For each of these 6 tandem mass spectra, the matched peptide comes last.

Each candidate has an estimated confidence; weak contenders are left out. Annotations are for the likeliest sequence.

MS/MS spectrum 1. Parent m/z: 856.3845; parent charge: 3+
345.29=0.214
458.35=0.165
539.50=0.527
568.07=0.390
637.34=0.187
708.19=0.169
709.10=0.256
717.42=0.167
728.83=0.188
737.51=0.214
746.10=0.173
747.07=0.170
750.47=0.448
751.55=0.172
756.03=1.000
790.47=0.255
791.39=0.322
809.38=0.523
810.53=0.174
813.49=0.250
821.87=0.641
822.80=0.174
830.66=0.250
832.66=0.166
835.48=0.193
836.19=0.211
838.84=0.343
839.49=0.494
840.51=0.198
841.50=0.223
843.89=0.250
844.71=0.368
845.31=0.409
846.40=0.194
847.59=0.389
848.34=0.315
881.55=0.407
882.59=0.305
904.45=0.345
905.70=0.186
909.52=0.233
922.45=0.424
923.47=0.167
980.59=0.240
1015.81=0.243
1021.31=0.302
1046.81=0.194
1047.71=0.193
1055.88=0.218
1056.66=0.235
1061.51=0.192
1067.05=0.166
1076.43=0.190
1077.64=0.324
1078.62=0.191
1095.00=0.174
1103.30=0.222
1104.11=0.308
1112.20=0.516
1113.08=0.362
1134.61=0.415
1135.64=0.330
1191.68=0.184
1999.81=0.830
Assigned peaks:
345.29 y3 +PTK
458.35 y4 +I
750.47 y6 +YE
881.55 y7 +M
980.59 y8 +V
1077.64 y9 +P
1134.61 y10 +G
568.07 y10++
1076.43 b9
717.42 b13++
746.10 b14++ +G
843.89 b16++ +PV
909.52 b17++ +M
1055.88 b19++ +YE
1112.20 b20++ +I
1103.30 b20-H2O++
1191.68 y21++ or b10
751.55 y6 M+1
1078.62 y9 M+1
1135.64 y10 M+1
Leading candidate: ANMFNMTHEDNGAGPVMYEIPTK
Probability: 99%
Next best: none close
PTMs: none; Molecular formula: C110H167N29O36S3; Precursor mass error: +1.0 ppm; Backbone bonds with an ion: 8 of 22; Order not fixed by the main ion series: A1-E9, D10-A13, Y18-E19, P21-K23

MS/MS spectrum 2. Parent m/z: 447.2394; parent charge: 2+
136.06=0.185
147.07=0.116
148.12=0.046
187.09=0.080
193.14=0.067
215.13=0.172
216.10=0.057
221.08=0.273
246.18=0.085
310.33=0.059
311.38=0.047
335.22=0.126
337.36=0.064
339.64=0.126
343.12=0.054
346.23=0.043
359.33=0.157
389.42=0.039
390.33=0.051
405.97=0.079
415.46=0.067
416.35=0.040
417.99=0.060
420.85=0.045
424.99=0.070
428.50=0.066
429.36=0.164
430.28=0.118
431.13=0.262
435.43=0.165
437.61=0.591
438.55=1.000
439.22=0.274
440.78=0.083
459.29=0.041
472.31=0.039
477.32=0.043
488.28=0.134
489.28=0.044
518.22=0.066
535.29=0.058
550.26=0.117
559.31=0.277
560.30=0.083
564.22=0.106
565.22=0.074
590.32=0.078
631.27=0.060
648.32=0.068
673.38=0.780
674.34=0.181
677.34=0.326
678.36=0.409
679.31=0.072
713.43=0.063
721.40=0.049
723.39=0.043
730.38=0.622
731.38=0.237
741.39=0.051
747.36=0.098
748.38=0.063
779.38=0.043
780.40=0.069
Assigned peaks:
147.07 y1 +K
246.18 y2 +V
359.33 y3 +L
488.28 y4 +E
559.31 y5 +A
673.38 y6 +N
730.38 y7 +G
221.08 b2 +YG
335.22 b3 +N
535.29 b5 +AE
648.32 b6 +L
747.36 b7 +V
713.43 y7-NH3
518.22 b5-NH3
631.27 b6-NH3
193.14 a2
438.55 prec-H2O++
489.28 y4 M+1
560.30 y5 M+1
674.34 y6 M+1
731.38 y7 M+1
Leading candidate: YGNAELVK
Probability: 99%
Next best: none close
PTMs: none; Molecular formula: C40H64N10O13; Precursor mass error: -1.3 ppm; Backbone bonds with an ion: 7 of 7; Protein match: Small ribosomal subunit protein mS35 mitochondrial conserved domain-containing protein (A0A8W8JKB5); Residues: 117-124; Taxon: Magallana gigas; Order not fixed by the main ion series: none

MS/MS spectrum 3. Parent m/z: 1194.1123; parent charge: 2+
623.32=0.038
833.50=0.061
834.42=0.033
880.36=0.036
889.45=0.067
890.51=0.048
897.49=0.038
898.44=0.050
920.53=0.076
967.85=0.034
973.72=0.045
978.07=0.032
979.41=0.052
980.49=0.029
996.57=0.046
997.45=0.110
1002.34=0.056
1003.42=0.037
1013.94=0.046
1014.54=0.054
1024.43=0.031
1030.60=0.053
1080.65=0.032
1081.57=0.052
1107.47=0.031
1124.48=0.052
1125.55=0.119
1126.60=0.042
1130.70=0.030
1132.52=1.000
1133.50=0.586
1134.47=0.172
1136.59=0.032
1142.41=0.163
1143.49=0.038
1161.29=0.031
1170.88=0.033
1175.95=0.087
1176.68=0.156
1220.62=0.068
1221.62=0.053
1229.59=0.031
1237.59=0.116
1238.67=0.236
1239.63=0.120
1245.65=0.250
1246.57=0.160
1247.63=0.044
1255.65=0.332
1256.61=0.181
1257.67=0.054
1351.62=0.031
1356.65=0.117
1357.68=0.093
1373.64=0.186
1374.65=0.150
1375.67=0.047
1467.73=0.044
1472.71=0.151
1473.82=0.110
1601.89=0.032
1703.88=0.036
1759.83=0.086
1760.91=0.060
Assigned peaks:
833.50 y7
920.53 y8 +S
1132.52 y10 +PD
1245.65 y11 +L
1373.64 y12 +Q
1472.71 y13 +V
1601.89 y14 +E
1759.83 y16 +GT
880.36 y16++
1030.60 y18++ +NW
1014.54 b9
1142.41 b10 +Q
1255.65 b11 +L
1467.73 b13 +PD
1356.65 y12-NH3
897.49 b8-H2O
898.44 b8-NH3
996.57 b9-H2O
997.45 b9-NH3
1124.48 b10-H2O
1125.55 b10-NH3
1237.59 b11-H2O
1238.67 b11-NH3
834.42 y7 M+1
1126.60 b10-NH3 M+1
1133.50 y10 M+1
1143.49 b10 M+1
1239.63 b11-NH3 M+1
1246.57 y11 M+1
1256.61 b11 M+1
1357.68 y12-NH3 M+1
1374.65 y12 M+1
1473.82 y13 M+1
1760.91 y16 M+1
Leading candidate: LLTNWGTEVQLPDSPITYDPK
Probability: 99%
Next best: none close
PTMs: none; Molecular formula: C109H167N25O35; Precursor mass error: +1.8 ppm; Backbone bonds with an ion: 9 of 20; Order not fixed by the main ion series: L1-T3, N4-W5, G6-T7, P12-D13, P15-K21

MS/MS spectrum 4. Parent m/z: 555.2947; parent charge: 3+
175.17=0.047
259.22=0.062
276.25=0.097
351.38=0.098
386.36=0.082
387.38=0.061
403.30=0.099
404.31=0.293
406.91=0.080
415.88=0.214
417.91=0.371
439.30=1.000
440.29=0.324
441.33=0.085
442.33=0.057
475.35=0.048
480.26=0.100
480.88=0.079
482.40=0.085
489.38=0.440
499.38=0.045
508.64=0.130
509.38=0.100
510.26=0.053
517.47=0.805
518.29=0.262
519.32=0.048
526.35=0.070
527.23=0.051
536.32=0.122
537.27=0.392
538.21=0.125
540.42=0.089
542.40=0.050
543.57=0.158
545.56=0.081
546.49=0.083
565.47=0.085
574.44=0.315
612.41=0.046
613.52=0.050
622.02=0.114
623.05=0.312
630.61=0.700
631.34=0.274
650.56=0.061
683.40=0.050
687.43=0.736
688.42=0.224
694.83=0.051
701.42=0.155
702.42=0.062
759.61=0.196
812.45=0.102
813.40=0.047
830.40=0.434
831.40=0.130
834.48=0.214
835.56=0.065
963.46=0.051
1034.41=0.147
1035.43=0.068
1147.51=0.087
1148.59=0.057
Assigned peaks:
404.31 y3 +QEK
517.47 y4 +I
687.43 y6 +GL
834.48 y7 +F
417.91 y7++
963.46 y8 +E
482.40 y8++
623.05 y11++ +PLA
701.42 b7
351.38 b7++
830.40 b8 +E
415.88 b8++
489.38 b9++ +F
386.36 y3-H2O
403.30 b4-NH3
683.40 b7-H2O
812.45 b8-H2O
406.91 b8-H2O++
480.26 b9-H2O++
622.02 b12-H2O++
276.25 y2 or b2
565.47 b11-H2O++ or y10-H2O++
574.44 y10++ or b11++
759.61 b14++ or y14-H2O++
1034.41 b10 or y9
1147.51 b11 or y10
518.29 y4 M+1
688.42 y6 M+1
702.42 b7 M+1
831.40 b8 M+1
835.56 y7 M+1
Leading candidate: QFGSPLAEFGLIQEK
Probability: 99%
Next best: none close
PTMs: none; Molecular formula: C77H118N18O23; Precursor mass error: +0.3 ppm; Backbone bonds with an ion: 6 of 14; Order not fixed by the main ion series: Q1-S4, P5-A7, G10-L11, Q13-K15

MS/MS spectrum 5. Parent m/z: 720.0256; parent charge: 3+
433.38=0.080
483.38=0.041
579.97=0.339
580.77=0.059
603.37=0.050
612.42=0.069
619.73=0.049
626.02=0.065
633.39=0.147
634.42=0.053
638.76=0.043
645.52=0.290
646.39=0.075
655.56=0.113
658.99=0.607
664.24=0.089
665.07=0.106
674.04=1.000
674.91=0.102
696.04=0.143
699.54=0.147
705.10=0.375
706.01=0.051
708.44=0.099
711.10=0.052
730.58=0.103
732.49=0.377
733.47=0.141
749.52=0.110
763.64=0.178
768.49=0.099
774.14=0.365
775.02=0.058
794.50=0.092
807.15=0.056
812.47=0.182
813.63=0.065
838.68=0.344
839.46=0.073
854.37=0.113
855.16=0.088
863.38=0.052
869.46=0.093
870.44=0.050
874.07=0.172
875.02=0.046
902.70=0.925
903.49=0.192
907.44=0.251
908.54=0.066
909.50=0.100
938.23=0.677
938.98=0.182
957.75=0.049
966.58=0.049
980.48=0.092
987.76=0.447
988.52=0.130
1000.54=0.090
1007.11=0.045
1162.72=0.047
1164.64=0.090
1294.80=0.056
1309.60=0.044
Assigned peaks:
579.97 y10++
645.52 y11++ +M
674.04 y12++ +G
730.58 y13++ +L
774.14 y14++ +S
838.68 y15++ +E
874.07 y16++ +A
902.70 y17++ +G
938.23 y18++ +A
987.76 y19++ +V
483.38 b6
612.42 b7 +E
812.47 b9 +SL
869.46 b10 +G
1000.54 b11 +M
794.50 b9-H2O
813.63 b9 M+1
Leading candidate: AIVAGAESLGMPSMVHGMFPR
Probability: 99%
Next best: none close
PTMs: none; Molecular formula: C94H152N26O26S3; Precursor mass error: +0.8 ppm; Backbone bonds with an ion: 10 of 20; Order not fixed by the main ion series: A1-I2, P12-R21

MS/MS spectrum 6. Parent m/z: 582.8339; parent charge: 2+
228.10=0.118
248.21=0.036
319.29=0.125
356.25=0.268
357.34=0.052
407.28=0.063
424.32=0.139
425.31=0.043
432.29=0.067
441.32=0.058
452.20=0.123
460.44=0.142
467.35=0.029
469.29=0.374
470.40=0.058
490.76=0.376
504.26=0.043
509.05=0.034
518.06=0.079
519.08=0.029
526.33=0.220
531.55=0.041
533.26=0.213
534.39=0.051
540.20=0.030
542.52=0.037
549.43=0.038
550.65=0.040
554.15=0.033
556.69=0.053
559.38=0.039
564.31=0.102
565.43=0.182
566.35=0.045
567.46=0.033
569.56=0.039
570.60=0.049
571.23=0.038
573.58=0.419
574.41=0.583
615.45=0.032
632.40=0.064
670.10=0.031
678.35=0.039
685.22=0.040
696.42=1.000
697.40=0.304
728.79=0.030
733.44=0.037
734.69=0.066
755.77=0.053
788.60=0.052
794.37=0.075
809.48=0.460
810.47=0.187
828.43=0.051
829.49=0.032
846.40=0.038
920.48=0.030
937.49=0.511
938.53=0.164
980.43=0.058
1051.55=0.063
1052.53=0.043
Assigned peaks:
248.21 y2 +TK
319.29 y3 +A
432.29 y4 +I
533.26 y5 +T
696.42 y6 +Y
809.48 y7 +I
937.49 y8 +Q
1051.55 y9 +N
526.33 y9++
228.10 b2 +IN
356.25 b3 +Q
469.29 b4 +I
632.40 b5 +Y
733.44 b6 +T
846.40 b7 +I
678.35 y6-H2O
920.48 y8-NH3
460.44 y8-H2O++
452.20 b4-NH3
828.43 b7-H2O
441.32 a4
573.58 prec-H2O++
357.34 b3 M+1
470.40 b4 M+1
534.39 y5 M+1
697.40 y6 M+1
810.47 y7 M+1
938.53 y8 M+1
1052.53 y9 M+1
Leading candidate: INQIYTIATK
Probability: 99%
Next best: none close
PTMs: none; Molecular formula: C53H89N13O16; Precursor mass error: -1.5 ppm; Backbone bonds with an ion: 8 of 9; Order not fixed by the main ion series: T9-K10

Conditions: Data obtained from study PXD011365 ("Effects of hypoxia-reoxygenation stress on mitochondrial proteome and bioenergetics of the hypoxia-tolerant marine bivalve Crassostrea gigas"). The sample material stems from Magallana gigas. The study asks how hypoxia-reoxygenation stress changes mitochondrial function and the mitochondrial proteome and phosphoproteome of the hypoxia-tolerant Pacific oyster. Gill mitochondria from oysters exposed to normoxia (control), 24 h hypoxia, or hypoxia followed by 1 h reoxygenation were analysed. Total mitochondrial proteome (n=3 per condition) and phosphoprotein-enriched fractions (n=5 per condition) were measured. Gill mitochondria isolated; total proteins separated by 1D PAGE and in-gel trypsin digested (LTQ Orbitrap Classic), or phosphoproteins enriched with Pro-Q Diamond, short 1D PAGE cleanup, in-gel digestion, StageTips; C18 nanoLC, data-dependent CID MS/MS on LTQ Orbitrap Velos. Protein digestion was performed with trypsin. Fragments were measured at unit resolution, so match them within 0.5 m/z.